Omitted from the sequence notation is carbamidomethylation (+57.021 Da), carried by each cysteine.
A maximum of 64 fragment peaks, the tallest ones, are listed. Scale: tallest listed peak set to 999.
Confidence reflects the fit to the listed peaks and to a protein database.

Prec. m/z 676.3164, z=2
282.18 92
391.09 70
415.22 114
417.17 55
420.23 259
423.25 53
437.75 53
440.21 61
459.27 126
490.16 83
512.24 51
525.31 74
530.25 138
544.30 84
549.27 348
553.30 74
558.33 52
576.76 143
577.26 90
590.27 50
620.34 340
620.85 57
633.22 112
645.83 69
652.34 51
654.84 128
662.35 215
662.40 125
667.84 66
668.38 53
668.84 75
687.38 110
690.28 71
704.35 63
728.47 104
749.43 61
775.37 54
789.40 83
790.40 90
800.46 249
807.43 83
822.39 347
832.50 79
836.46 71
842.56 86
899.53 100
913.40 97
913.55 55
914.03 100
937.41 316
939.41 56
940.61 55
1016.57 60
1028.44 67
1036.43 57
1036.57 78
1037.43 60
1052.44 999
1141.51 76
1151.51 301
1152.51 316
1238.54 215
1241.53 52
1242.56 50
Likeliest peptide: LSVDDCLECLK
Probability: 0.50
Not ruled out: LSVDDCIECLK, probability 0.50
Precursor neutral mass: 1350.618 Da
Marked peaks for the leading candidate: 282.18 = b3-H2O; 391.09 = int(DDC); 415.22 = b4; 420.23 = y3; 490.16 = int(VDDC); 512.24 = b5-H2O; 530.25 = b5; 549.27 = y4; 662.35 = y5; 690.28 = b6; 822.39 = y6; 937.41 = y7; 1052.44 = y8; 1151.51 = y9; 1152.51 = y9 isotope; 1238.54 = y10
Probably co-isolated: LPNEVLEVGGGLR [z=2] - 459.27 = y5; 558.33 = y6; 687.38 = y7; 800.46 = y8; 899.53 = y9

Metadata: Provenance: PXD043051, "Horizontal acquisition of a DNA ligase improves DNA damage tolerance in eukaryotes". Taxon: Adineta vaga. Recorded for this sample: material: whole animal soluble protein extract. The peptides result from digestion with trypsin. The data come from timsTOF Pro.